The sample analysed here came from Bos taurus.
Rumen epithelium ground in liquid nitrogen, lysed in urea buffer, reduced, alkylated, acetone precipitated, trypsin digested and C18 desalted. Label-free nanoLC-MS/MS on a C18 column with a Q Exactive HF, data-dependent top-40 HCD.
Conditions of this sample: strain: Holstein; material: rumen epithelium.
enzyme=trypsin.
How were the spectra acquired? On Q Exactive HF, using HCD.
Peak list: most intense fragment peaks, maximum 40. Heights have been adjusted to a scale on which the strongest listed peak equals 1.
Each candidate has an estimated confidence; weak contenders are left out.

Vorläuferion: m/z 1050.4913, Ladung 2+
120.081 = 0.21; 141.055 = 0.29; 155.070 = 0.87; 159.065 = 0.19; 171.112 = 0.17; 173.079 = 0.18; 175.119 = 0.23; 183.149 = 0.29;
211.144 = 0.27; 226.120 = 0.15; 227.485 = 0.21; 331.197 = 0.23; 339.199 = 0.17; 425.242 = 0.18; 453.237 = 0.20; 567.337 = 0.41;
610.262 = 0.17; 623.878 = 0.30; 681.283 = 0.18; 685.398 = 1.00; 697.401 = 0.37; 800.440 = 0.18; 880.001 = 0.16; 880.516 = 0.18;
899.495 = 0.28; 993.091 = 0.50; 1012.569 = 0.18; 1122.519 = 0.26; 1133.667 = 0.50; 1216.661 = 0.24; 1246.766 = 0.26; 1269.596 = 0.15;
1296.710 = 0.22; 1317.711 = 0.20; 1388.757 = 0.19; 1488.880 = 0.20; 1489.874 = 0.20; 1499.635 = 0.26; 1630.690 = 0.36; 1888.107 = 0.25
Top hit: GILSVMDDFAQEIATC[Carbamidomethyl]SSR, 90%
Molecular formula: C87H142N24O32S2 | Theoretical neutral mass: 2098.9663 Da | Intensity explained: 16% | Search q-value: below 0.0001 | Species: Bos taurus
Peaks accounted for:
1630.690	y14
1122.519	y10
1499.635	y13
175.119	y1
120.081	F immonium
610.262	y5
171.112	b2
1269.596	y11